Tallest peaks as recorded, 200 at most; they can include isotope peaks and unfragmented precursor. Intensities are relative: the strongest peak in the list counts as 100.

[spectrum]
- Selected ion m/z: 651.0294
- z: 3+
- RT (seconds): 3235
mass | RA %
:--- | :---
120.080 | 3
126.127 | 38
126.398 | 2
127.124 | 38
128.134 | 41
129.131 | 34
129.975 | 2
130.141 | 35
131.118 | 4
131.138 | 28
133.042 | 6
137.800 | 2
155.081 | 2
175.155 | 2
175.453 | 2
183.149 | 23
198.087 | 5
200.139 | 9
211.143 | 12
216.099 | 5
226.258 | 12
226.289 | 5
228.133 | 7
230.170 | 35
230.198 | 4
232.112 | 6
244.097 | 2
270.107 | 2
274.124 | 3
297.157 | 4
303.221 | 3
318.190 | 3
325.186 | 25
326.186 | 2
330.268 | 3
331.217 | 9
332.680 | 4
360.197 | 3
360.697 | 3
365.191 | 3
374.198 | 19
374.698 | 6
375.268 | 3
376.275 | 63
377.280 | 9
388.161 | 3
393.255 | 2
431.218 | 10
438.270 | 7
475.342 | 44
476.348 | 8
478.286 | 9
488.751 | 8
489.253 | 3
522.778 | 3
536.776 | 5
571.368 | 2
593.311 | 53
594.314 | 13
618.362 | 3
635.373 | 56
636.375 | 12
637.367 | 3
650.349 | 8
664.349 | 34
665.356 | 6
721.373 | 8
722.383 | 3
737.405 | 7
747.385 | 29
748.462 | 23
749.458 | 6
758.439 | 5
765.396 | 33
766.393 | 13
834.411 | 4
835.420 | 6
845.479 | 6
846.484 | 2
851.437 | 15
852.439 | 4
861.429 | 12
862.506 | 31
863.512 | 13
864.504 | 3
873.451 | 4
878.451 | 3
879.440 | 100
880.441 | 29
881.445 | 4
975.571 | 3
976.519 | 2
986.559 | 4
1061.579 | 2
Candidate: [+229.1629]-TFDATNPLNLC[+57.0215]VK[+229.1629], secure
Modified residues: a TMT 6/10/11-plex tag on the N-terminus, carbamidomethylation on C11 and a TMT 6/10/11-plex tag on K13 | Calculated mass: 1950.0650 Da | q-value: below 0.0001 | Taxon: Homo sapiens
Labelled peaks: 120.080 immonium F | 126.127 reporter | 127.124 reporter | 128.134 reporter | 129.131 reporter | 130.141 reporter | 131.138 reporter | 133.042 immonium C(cam) | 183.149 internal PL-CO | 198.087 internal TN-H2O | 200.139 internal LN-CO | 211.143 internal PL | 216.099 internal TN | 228.133 internal LN | 230.170 intact tag | 303.221 a1 | 318.190 y3²⁺ | 325.186 internal NPL | 331.217 b1 | 376.275 y1 | 377.280 y1 isotope | 388.161 internal NLC[+57.0215] | 438.270 internal PLNL | 475.342 y2 | 476.348 y2 isotope | 478.286 b2 | 593.311 b3 | 594.314 b3 isotope | 635.373 y3 | 636.375 y3 isotope | 664.349 b4 | 665.356 b4 isotope | 737.405 y11²⁺ | 747.385 b5-H2O | 748.462 y4 | 765.396 b5 | 766.393 b5 isotope | 845.479 y5-NH3 | 846.484 y5-NH3 isotope | 861.429 b6-H2O | 862.506 y5 | 863.512 y5 isotope | 879.440 b6 | 880.441 b6 isotope | 881.445 b6 2nd isotope

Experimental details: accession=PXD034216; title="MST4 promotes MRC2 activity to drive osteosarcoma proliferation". organism=Homo sapiens. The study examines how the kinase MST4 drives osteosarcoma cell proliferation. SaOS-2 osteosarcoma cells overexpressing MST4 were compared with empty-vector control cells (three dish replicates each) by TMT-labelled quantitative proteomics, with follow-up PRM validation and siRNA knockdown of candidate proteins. The digesting enzyme was trypsin. Recorded with HCD fragmentation (instrument: Orbitrap Fusion).